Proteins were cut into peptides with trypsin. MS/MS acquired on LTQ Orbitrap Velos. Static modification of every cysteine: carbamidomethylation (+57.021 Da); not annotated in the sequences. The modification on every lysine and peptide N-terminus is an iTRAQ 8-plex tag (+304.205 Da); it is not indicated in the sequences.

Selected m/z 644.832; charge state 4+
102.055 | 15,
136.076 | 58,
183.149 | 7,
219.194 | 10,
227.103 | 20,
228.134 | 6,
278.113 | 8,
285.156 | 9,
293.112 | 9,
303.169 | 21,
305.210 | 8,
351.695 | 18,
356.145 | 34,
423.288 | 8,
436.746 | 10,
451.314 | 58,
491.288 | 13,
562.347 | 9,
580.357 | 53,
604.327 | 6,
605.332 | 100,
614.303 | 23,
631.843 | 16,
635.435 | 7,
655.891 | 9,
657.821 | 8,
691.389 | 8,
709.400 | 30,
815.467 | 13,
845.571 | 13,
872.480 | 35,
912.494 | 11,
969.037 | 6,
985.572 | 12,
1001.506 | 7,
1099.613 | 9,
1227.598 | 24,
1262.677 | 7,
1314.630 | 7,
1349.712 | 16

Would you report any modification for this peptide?
No, nothing to report.

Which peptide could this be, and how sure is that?
WNPLGLNYSPEEYEEK
Est. probability: 99%

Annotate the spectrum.
  102.055 immonium E
  136.076 immonium Y
  227.103 internal-PE
  228.134 internal-LN
  278.113 internal-NY
  285.156 internal-GLN
  293.112 internal-EY
  305.210 tag ion
  356.145 internal-PEE
  451.314 y1
  491.288 b1
  562.347 y2-18
  580.357 y2
  605.332 b2
  614.303 y7^2
  657.821 y8^2
  691.389 y3-18
  709.400 y3
  815.467 b4
  985.572 b6
  1001.506 y5
  1099.613 b7
  1227.598 y7
  1262.677 b8
  1314.630 y8
  1349.712 b9

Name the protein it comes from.
Chlorophyll a-b binding protein, chloroplastic (PTTT1_LOCUS50880, A0A8J9TFJ8), residues 150 to 165.

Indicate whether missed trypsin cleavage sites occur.
None present.